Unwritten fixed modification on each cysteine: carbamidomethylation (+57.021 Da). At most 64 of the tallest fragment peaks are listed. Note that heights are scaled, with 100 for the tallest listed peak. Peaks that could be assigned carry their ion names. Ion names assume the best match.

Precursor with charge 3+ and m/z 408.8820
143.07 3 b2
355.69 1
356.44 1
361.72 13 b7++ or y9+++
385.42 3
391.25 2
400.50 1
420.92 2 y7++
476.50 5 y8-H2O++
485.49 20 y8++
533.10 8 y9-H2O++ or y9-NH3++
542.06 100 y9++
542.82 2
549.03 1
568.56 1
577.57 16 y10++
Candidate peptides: {"AAIEEAHKNNK": "99%"}
Molecular formula: C51H85N17O18
Theoretical neutral mass: 1223.6258 Da
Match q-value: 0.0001
Source protein: 3-hexulose-6-phosphate synthase (SAV0570, Q99W39)
Protein's organism: Staphylococcus aureus
Precursor neutral mass: 1223.624 Da

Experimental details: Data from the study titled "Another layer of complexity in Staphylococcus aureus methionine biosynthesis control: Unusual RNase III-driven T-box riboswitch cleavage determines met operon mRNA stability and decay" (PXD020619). Sample species: Staphylococcus aureus subsp. aureus str. Newman. Digestion protease: trypsin. Acquired with CID fragmentation. Fragment masses are of low resolution, good to about 0.5 m/z.